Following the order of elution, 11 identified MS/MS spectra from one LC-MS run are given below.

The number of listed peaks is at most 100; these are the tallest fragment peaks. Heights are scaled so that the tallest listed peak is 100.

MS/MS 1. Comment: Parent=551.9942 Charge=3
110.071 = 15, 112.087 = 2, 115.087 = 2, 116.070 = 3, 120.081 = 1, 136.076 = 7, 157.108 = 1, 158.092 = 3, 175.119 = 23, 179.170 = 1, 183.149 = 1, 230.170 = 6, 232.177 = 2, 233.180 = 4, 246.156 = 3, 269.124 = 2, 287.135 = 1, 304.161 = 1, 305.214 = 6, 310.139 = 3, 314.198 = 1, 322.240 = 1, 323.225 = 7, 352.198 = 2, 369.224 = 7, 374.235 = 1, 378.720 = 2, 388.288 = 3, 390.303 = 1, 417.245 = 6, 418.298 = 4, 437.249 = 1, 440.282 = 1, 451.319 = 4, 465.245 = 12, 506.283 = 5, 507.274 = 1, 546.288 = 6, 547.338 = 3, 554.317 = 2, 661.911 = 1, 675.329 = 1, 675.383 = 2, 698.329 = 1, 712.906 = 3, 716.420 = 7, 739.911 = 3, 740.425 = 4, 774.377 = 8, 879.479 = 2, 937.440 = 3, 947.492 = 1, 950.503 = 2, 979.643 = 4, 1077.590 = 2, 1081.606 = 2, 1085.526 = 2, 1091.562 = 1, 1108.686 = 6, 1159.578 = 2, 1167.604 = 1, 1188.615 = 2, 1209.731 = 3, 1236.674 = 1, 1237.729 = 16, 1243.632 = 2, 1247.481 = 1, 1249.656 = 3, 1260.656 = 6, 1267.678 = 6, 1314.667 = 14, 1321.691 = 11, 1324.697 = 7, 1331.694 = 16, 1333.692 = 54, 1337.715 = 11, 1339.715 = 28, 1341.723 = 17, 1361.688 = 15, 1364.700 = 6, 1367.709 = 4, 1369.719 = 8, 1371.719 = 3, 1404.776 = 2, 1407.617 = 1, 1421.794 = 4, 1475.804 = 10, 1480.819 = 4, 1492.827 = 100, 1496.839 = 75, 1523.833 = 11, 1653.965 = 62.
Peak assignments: 175.12 is y1, 304.16 is y2, 417.25 is y3, 546.29 is y4, 675.33 is y5, 554.32 is y6 2+, 1236.67 is y7, 418.30 is b1, 547.34 is b2, 979.64 is b3, 1108.69 is b4, 1237.73 is b5, 740.43 is b7 2+, 157.11 is y1-H2O, 158.09 is y1-NH3, 287.14 is y2-NH3, 390.30 is a1, 1209.73 is a5, 1653.97 is p, 112.09 is R-NH3 immonium, 305.21 is cleaved tag
Candidate sequences:
#1 (tmtpro)-LEK(tmtpro)EELER - 90%
Apparently also in the isolation window: (tmtpro)-C(cam)PPDYPIHPPR/3 at m/z 551.62, with 369.22 is y3, 506.28 is y4, 716.42 is y6, 774.38 is b4, 879.48 is y7, 937.44 is b5, 1091.56 is y9, 1188.62 is y10

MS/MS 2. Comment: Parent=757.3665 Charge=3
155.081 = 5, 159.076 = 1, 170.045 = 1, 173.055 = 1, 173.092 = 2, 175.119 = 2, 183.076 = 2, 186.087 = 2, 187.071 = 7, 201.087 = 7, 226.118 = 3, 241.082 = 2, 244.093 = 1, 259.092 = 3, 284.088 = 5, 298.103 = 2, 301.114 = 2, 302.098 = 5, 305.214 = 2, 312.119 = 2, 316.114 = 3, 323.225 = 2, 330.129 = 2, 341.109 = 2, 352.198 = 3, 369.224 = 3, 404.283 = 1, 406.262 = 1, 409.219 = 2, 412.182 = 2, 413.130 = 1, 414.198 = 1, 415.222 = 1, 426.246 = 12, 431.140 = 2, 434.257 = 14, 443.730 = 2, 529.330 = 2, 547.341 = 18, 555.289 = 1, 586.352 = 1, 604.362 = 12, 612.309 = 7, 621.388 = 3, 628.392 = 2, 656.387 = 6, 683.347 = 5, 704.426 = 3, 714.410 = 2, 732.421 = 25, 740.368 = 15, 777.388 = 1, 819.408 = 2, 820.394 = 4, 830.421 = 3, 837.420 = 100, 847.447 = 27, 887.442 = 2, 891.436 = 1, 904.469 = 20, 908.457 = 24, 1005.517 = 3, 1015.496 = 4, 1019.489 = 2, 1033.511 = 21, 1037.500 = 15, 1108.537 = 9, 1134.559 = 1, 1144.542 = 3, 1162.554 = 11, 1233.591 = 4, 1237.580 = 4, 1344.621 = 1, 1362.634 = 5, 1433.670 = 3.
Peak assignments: 175.12 is y1, 369.22 is y3, 426.25 is y4, 555.29 is y5, 612.31 is y6, 683.35 is y7, 740.37 is y8, 837.42 is y9, 908.46 is y10, 1037.50 is y11, 1108.54 is y12, 1237.58 is y13, 434.26 is b1, 547.34 is b2, 604.36 is b3, 732.42 is b4, 847.45 is b5, 904.47 is b6, 1033.51 is b7, 1162.55 is b8, 1233.59 is b9, 1362.63 is b10, 1433.67 is b11, 352.20 is y3-NH3, 409.22 is y4-NH3, 819.41 is y9-H2O, 820.39 is y9-NH3, 891.44 is y10-NH3, 1019.49 is y11-H2O, 529.33 is b2-H2O, 586.35 is b3-H2O, 714.41 is b4-H2O, 830.42 is b5-NH3, 887.44 is b6-NH3, 1015.50 is b7-H2O, 1144.54 is b8-H2O, 1344.62 is b10-H2O, 406.26 is a1, 704.43 is a4, 1005.52 is a7, 1134.56 is a8, 155.08 is PG internal, 159.08 is GE-CO internal, 173.06 is DG internal, 173.09 is EA-CO internal, 183.08 is EA-H2O internal, 186.09 is GQ internal, 187.07 is GE internal, 201.09 is EA internal, 226.12 is APG internal, 241.08 is EE-H2O internal, 244.09 is QD internal, 259.09 is EE internal, 284.09 is DGE-H2O internal, 298.10 is GEE-H2O internal, 301.11 is GQD internal, 302.10 is DGE internal, 312.12 is EEA-H2O internal, 316.11 is GEE internal, 330.13 is EEA internal, 412.18 is PGAGE internal, 414.20 is LGQD internal, 431.14 is DGEE internal, 305.21 is cleaved tag
Candidate sequences:
#1 (tmtpro)-ELGQDGEEAEAPGAGEGPPR - 99%

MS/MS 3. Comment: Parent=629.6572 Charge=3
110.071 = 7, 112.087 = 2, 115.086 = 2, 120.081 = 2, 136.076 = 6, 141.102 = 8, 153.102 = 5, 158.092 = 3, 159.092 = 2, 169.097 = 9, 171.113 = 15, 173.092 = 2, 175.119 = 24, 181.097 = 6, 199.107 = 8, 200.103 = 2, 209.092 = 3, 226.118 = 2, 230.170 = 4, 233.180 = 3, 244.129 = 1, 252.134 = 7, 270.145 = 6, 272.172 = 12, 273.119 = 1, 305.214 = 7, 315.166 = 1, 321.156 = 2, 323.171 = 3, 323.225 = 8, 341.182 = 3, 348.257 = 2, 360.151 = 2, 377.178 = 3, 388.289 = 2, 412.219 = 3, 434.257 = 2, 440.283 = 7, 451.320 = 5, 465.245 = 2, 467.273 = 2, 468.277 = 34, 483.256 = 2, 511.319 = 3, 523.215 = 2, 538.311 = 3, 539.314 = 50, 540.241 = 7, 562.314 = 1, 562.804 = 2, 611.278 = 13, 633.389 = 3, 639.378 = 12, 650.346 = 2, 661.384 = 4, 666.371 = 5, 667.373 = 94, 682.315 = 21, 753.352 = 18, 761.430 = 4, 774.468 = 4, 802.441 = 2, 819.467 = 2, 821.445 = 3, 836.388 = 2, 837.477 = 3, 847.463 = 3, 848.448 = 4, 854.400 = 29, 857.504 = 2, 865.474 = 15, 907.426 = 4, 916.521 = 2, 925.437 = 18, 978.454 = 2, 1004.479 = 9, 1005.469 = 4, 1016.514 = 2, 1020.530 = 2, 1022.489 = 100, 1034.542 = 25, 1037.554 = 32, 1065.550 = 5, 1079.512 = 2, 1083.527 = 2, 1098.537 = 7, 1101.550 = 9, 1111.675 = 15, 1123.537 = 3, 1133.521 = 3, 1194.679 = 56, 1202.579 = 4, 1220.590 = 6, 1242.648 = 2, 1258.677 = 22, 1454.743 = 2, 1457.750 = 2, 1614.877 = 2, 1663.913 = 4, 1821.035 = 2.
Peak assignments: 175.12 is y1, 377.18 is y3, 540.24 is y4, 611.28 is y5, 682.32 is y6, 753.35 is y7, 854.40 is y8, 925.44 is y9, 1022.49 is y10, 1123.54 is y11, 1220.59 is y12, 468.28 is b1, 539.31 is b2, 667.37 is b3, 865.47 is b5, 158.09 is y1-NH3, 273.12 is y2-NH3, 360.15 is y3-NH3, 523.22 is y4-NH3, 836.39 is y8-H2O, 907.43 is y9-H2O, 1004.48 is y10-H2O, 1005.47 is y10-NH3, 1202.58 is y12-H2O, 650.35 is b3-NH3, 847.46 is b5-H2O, 848.45 is b5-NH3, 1258.68 is b10-H2O, 440.28 is a1, 511.32 is a2, 639.38 is a3, 837.48 is a5, 141.10 is PA-CO internal, 169.10 is PA internal, 171.11 is PT-CO internal, 173.09 is AT internal, 181.10 is PT-H2O internal, 199.11 is PT internal, 200.10 is AQ internal, 226.12 is QP internal, 244.13 is ATA internal, 252.13 is TPA-H2O internal, 270.15 is TPA internal, 315.17 is ATAA internal, 341.18 is PATA internal, 412.22 is PATAA internal, 483.26 is PATAAA internal, 112.09 is R-NH3 immonium, 136.08 is Y immonium, 305.21 is cleaved tag
Candidate sequences:
#1 (tmtpro)-YAQPTPATAAAYSDR - 99%

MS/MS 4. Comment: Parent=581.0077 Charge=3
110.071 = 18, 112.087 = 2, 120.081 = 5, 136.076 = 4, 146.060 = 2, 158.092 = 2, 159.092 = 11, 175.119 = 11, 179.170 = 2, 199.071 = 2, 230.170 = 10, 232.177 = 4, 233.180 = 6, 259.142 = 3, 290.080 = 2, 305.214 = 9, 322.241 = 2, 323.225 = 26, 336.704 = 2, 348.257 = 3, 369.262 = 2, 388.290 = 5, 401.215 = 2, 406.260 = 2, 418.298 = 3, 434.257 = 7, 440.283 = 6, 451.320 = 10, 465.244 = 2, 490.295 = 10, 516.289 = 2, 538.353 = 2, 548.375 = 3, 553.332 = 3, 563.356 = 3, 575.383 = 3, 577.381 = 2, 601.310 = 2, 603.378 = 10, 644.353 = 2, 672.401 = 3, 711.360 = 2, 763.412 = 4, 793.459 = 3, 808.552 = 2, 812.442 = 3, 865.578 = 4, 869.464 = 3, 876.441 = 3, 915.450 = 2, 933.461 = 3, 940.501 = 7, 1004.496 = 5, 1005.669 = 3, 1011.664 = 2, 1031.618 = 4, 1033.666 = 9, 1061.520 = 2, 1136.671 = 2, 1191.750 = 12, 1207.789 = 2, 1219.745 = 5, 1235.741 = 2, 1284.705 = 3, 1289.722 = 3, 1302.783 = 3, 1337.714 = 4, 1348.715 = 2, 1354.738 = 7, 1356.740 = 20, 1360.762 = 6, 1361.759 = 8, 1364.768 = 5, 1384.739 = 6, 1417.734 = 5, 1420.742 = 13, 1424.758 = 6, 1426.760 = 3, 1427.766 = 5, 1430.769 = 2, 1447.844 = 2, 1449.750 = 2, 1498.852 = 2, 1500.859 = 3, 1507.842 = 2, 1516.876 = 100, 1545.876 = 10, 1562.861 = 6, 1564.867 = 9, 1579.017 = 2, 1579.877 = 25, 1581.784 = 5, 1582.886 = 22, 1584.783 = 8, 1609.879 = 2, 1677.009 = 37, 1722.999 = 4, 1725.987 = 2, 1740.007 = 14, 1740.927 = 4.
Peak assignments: 175.12 is y1, 876.44 is y7, 933.46 is y8, 1004.50 is y9, 369.26 is b1 2+, 808.55 is b2, 865.58 is b3, 1033.67 is b5, 1219.75 is b6, 158.09 is y1-NH3, 259.14 is y2-NH3, 644.35 is y5-CH4SO, 812.44 is y7-CH4SO, 869.46 is y8-CH4SO, 915.45 is y8-H2O, 940.50 is y9-CH4SO, 1302.78 is b7-CH4SO, 1447.84 is b8-H2O, 1005.67 is a5, 1191.75 is a6, 112.09 is R-NH3 immonium, 159.09 is W immonium, 305.21 is cleaved tag
Candidate sequences:
#1 (tmtpro)-K(tmtpro)AGPAWM(ox)VTR - 90%

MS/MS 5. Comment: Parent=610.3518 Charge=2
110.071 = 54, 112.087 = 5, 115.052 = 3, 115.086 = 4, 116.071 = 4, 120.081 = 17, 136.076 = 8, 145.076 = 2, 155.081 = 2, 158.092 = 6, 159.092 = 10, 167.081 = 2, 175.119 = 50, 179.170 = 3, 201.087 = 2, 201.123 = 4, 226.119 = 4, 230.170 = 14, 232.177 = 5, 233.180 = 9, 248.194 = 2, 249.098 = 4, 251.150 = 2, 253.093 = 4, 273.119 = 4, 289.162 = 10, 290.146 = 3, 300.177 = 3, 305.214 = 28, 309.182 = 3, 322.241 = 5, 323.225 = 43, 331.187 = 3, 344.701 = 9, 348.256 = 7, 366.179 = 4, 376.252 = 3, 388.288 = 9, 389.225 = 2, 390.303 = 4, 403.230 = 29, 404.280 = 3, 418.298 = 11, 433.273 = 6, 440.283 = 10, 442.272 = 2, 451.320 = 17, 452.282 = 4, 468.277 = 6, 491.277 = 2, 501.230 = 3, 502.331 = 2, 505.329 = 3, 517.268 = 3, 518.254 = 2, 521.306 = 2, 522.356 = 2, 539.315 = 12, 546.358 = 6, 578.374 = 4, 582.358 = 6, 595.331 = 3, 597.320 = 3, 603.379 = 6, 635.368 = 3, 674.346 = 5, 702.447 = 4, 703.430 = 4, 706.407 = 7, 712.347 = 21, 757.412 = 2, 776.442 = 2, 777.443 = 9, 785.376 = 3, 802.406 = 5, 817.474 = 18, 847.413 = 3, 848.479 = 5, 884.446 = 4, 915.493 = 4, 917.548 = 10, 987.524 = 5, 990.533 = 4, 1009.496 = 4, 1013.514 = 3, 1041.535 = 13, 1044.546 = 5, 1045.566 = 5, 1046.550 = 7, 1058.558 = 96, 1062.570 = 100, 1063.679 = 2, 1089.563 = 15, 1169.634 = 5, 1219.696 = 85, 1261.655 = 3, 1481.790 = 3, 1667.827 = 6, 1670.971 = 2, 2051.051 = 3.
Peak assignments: 175.12 is y1, 290.15 is y2, 403.23 is y3, 518.25 is y4, 674.35 is y6, 802.41 is y7, 418.30 is b1, 546.36 is b2, 603.38 is b3, 702.45 is b4, 817.47 is b5, 158.09 is y1-NH3, 273.12 is y2-NH3, 501.23 is y4-NH3, 785.38 is y7-NH3, 390.30 is a1, 1219.70 is p, 112.09 is R-NH3 immonium, 305.21 is cleaved tag
Candidate sequences:
#1 (tmtpro)-LQGVDLDR - 99%

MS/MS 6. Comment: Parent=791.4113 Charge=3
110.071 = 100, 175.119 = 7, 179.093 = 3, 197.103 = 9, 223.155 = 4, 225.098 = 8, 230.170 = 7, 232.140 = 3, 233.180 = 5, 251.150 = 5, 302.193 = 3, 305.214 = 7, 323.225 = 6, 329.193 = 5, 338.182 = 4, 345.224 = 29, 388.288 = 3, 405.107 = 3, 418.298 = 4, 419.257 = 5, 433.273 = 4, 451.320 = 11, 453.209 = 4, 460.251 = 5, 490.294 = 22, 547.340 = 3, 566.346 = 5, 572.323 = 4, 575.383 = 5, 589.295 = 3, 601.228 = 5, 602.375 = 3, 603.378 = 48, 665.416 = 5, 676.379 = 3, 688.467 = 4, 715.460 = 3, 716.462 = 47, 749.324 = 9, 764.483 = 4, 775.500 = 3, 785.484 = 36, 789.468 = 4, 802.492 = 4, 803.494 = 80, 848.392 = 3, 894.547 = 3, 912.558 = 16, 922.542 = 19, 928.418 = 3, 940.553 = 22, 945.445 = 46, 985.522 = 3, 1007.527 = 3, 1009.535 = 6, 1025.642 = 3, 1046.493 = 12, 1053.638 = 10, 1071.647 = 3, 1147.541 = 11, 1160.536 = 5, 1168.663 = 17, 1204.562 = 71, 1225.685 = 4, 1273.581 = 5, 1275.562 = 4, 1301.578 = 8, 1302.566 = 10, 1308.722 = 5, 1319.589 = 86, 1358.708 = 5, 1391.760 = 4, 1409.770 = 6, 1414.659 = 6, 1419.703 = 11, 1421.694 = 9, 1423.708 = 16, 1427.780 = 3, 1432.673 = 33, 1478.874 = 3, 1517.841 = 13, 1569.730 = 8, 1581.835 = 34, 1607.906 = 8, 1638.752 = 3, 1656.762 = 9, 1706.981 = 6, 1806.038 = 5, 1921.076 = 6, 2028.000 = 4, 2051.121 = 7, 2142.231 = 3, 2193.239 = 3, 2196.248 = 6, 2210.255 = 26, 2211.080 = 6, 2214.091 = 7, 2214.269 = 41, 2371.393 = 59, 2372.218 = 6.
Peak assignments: 175.12 is y1, 232.14 is y2, 345.22 is y3, 460.25 is y4, 589.30 is y5, 749.32 is y6, 848.39 is y7, 945.45 is y8, 1046.49 is y9, 1147.54 is y10, 1204.56 is y11, 1319.59 is y12, 1432.67 is y13, 1569.73 is y14, 1656.76 is y15, 419.26 is b1, 490.29 is b2, 603.38 is b3, 716.46 is b4, 803.49 is b5, 940.55 is b6, 1053.64 is b7, 1168.66 is b8, 1225.69 is b9, 1427.78 is b11, 2028.00 is b16, 928.42 is y8-NH3, 1301.58 is y12-H2O, 1302.57 is y12-NH3, 1414.66 is y13-H2O, 1638.75 is y15-H2O, 785.48 is b5-H2O, 922.54 is b6-H2O, 1308.72 is b10-H2O, 1409.77 is b11-H2O, 575.38 is a3, 688.47 is a4, 775.50 is a5, 912.56 is a6, 1025.64 is a7, 2372.22 is p, 197.10 is SH-CO internal, 223.16 is HL-CO internal, 225.10 is SH internal, 251.15 is HL internal, 338.18 is ISH internal, 405.11 is C(cam)ED internal, 453.21 is SHLD internal, 601.23 is PVC(cam)ED internal, 110.07 is H immonium, 305.21 is cleaved tag
Candidate sequences:
#1 (tmtpro)-NALISHLDGTTPVC(cam)EDIGR - 99%

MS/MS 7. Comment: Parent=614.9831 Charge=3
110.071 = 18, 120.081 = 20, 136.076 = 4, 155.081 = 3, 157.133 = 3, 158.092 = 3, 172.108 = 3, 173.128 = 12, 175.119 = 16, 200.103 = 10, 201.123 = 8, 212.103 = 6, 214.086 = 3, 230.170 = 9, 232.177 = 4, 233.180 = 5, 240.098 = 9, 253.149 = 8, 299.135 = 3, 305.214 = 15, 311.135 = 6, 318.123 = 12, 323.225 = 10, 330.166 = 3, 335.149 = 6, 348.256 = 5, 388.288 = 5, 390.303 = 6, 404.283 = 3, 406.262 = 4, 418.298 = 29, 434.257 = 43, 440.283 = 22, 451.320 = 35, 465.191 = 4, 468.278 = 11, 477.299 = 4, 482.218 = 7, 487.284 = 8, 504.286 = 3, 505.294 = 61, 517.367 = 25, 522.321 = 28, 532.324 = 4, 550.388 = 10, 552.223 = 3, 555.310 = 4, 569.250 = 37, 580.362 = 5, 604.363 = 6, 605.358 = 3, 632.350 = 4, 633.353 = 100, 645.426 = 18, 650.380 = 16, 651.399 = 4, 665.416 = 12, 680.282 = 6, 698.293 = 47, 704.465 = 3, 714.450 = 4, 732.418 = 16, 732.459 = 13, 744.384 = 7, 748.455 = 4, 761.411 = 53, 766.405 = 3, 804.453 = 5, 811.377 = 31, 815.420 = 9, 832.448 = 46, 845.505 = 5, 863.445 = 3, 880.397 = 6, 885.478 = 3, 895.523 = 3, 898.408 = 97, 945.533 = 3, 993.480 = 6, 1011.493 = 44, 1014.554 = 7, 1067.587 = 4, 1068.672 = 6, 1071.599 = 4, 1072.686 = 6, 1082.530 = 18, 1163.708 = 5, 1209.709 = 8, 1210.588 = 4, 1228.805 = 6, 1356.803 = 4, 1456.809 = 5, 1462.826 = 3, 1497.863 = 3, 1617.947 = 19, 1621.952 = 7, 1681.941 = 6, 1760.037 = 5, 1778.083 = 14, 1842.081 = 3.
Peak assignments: 175.12 is y1, 335.15 is y2, 482.22 is y3, 569.25 is y4, 698.29 is y5, 811.38 is y6, 898.41 is y7, 1011.49 is y8, 1082.53 is y9, 1210.59 is y10, 434.26 is b1, 505.29 is b2, 633.35 is b3, 761.41 is b4, 832.45 is b5, 945.53 is b6, 158.09 is y1-NH3, 318.12 is y2-NH3, 465.19 is y3-NH3, 552.22 is y4-NH3, 680.28 is y5-H2O, 880.40 is y7-H2O, 993.48 is y8-H2O, 487.28 is b2-H2O, 744.38 is b4-NH3, 815.42 is b5-NH3, 1014.55 is b7-H2O, 406.26 is a1, 477.30 is a2, 605.36 is a3, 804.45 is a5, 172.11 is AQ-CO internal, 173.13 is LS-CO internal, 200.10 is AQ internal, 201.12 is LS internal, 330.17 is SLE internal, 120.08 is F immonium, 305.21 is cleaved tag
Candidate sequences:
#1 (tmtpro)-EAQQALSLESFC(cam)R - 99%

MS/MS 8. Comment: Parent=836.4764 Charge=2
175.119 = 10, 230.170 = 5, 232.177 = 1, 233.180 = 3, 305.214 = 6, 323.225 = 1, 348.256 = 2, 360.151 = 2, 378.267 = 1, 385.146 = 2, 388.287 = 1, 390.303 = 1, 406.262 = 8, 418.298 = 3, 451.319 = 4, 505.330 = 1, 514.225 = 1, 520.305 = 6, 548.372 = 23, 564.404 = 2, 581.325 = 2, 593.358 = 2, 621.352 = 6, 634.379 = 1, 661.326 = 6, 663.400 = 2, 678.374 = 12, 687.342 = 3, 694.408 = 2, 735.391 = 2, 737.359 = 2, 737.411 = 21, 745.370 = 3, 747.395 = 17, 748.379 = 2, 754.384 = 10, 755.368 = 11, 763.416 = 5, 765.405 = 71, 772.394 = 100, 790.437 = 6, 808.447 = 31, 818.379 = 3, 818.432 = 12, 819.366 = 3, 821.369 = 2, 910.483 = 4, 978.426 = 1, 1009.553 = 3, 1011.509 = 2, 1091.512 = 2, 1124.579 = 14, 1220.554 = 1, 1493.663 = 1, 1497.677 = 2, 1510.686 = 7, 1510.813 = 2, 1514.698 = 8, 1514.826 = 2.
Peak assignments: 451.32 is y1, 548.37 is y2, 663.40 is y3, 418.30 is b1, 505.33 is b2, 634.38 is b3, 763.42 is b4, 910.48 is b5, 1009.55 is b6, 1124.58 is b7, 390.30 is a1, 305.21 is cleaved tag
Candidate sequences:
#1 (tmtpro)-LSEEFVDPK(tmtpro) - 90%

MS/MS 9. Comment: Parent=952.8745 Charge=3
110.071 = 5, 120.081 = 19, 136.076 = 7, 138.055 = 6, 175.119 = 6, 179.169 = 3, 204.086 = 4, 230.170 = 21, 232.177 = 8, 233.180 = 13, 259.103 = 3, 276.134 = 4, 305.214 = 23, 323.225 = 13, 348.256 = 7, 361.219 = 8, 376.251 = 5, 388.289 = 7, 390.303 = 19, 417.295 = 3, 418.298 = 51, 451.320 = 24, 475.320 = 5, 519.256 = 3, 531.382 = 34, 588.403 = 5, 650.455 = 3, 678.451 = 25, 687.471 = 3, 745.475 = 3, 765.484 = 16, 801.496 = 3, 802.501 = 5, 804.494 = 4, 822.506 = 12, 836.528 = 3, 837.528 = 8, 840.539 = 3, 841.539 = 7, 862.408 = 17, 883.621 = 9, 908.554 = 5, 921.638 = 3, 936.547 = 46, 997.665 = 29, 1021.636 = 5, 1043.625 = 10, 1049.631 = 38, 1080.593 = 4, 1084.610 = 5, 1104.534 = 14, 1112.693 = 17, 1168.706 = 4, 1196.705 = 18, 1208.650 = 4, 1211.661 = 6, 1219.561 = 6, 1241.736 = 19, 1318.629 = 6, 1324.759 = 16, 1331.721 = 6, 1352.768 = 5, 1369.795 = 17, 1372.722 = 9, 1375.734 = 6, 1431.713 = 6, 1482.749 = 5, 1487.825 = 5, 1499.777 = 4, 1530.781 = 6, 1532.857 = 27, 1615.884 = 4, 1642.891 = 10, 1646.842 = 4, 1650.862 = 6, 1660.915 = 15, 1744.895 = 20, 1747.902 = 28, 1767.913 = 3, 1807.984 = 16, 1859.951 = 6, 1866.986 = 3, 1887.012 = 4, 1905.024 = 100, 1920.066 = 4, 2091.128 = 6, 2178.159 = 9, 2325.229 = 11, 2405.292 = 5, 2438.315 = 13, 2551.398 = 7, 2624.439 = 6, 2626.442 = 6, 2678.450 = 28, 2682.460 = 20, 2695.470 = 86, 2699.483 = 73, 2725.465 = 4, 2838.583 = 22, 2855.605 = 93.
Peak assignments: 451.32 is y1, 883.62 is y2, 997.67 is y3, 1112.69 is y4, 1241.74 is y5, 1369.80 is y6, 1532.86 is y7, 1660.92 is y8, 1807.98 is y9, 418.30 is b1, 531.38 is b2, 678.45 is b3, 765.48 is b4, 822.51 is b5, 936.55 is b6, 1049.63 is b7, 1196.71 is b8, 1324.76 is b9, 1487.83 is b10, 1615.88 is b11, 1859.95 is b13, 1352.77 is y6-NH3, 1642.89 is y8-H2O, 804.49 is b5-H2O, 390.30 is a1, 650.46 is a3, 908.55 is a6, 1021.64 is a7, 1168.71 is a8, 259.10 is SGN internal, 120.08 is F immonium, 136.08 is Y immonium, 305.21 is cleaved tag
Candidate sequences:
#1 (tmtpro)-IIFSGNLFQYQEDNK(tmtpro)K(tmtpro) - 99%

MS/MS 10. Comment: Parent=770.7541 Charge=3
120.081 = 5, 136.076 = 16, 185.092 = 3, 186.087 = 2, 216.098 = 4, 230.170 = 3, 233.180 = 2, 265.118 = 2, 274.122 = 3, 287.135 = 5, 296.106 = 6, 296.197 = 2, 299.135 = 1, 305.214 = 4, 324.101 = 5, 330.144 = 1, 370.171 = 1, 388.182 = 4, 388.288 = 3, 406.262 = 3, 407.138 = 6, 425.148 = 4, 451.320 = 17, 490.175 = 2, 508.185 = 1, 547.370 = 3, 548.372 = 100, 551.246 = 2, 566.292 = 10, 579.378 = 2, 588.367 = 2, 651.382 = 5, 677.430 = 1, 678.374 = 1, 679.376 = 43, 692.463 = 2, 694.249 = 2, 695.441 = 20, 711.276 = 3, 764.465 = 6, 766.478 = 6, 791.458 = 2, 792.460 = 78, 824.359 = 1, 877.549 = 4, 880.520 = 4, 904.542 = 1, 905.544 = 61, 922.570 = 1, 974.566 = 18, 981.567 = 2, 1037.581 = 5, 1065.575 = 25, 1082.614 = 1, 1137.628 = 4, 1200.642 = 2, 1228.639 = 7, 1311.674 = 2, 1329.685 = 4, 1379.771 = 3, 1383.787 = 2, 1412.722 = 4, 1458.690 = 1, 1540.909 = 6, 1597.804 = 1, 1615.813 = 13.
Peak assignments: 451.32 is y1, 548.37 is y2, 695.44 is y3, 766.48 is y4, 880.52 is y5, 981.57 is y6, 1082.61 is y7, 406.26 is b1, 566.29 is b2, 679.38 is b3, 792.46 is b4, 905.54 is b5, 1065.58 is b6, 1228.64 is b7, 1329.69 is b8, 1615.81 is b11, 677.43 is y3-H2O, 1311.67 is b8-H2O, 1412.72 is b9-H2O, 1597.80 is b11-H2O, 651.38 is a3, 764.47 is a4, 877.55 is a5, 1037.58 is a6, 1200.64 is a7, 186.09 is NA internal, 216.10 is TN internal, 265.12 is YT internal, 274.12 is C(cam)L internal, 287.14 is TNA internal, 296.11 is C(cam)Y-CO internal, 324.10 is C(cam)Y internal, 388.18 is TTNA internal, 407.14 is C(cam)YT-H2O internal, 425.15 is C(cam)YT internal, 120.08 is F immonium, 136.08 is Y immonium, 305.21 is cleaved tag
Candidate sequences:
#1 (tmtpro)-TC(cam)LLIC(cam)YTTNAFPK(tmtpro) - 99%

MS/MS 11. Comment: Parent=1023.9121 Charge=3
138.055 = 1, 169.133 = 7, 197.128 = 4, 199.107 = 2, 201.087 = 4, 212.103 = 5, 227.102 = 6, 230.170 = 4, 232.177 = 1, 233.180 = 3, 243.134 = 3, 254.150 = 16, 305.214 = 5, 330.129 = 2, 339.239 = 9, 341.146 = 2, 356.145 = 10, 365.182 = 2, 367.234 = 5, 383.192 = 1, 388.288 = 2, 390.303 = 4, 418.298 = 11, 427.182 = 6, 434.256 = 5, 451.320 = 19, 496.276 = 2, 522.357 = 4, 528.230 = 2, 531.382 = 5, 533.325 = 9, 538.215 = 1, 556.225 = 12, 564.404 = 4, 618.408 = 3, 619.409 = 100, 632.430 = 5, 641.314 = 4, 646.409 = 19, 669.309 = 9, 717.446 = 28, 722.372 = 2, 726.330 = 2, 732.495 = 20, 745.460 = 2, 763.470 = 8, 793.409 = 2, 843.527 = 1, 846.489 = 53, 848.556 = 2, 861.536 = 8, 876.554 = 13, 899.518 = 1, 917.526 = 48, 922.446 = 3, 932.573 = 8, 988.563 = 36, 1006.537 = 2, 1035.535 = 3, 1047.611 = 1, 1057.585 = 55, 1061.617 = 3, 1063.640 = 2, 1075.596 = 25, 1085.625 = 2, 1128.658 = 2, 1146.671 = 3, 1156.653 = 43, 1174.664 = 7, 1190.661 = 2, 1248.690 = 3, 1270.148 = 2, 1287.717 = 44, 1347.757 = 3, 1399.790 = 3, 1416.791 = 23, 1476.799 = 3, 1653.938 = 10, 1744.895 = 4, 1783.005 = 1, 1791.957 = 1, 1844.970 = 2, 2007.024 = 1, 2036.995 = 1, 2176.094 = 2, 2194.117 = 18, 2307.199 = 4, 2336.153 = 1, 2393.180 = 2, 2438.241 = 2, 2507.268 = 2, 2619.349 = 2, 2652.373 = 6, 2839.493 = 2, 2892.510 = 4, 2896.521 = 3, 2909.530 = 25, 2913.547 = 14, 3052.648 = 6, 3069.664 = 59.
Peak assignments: 451.32 is y1, 522.36 is y2, 619.41 is y3, 732.50 is y4, 861.54 is y5, 932.57 is y6, 1061.62 is y7, 1190.66 is y8, 1287.72 is y9, 1653.94 is y13, 434.26 is b1, 533.33 is b2, 646.41 is b3, 717.45 is b4, 846.49 is b5, 917.53 is b6, 988.56 is b7, 1075.60 is b8, 1174.66 is b9, 1416.79 is b11, 1783.01 is b15, 843.53 is y5-H2O, 899.52 is b6-H2O, 1057.59 is b8-H2O, 1156.65 is b9-H2O, 1146.67 is a9, 169.13 is PV-CO internal, 197.13 is PV internal, 199.11 is EP-CO internal, 201.09 is AE internal, 227.10 is EP internal, 243.13 is LE internal, 254.15 is PVG internal, 330.13 is EEA internal, 356.15 is PEE internal, 367.23 is PVGL internal, 383.19 is EPVG internal, 427.18 is PEEA internal, 556.23 is PEEAE internal, 669.31 is PEEAEL internal, 305.21 is cleaved tag
Candidate sequences:
#1 (tmtpro)-EVLAEAASVLEPVGLPEEAELPAK(tmtpro) - 99%

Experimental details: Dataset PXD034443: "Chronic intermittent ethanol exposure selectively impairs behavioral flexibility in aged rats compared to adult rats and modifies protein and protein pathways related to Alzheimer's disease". The sample originates from Rattus norvegicus. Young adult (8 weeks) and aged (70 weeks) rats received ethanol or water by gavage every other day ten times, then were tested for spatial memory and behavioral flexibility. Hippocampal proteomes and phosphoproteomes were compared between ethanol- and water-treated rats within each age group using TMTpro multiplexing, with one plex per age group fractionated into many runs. Sample details: material: hippocampus; time: aged (70 weeks old at start); tmt mix: ethanol gavage and water gavage rats; fraction: 21. Enzymatic digestion was performed using trypsin. The experiment used Q Exactive HF as its mass spectrometer.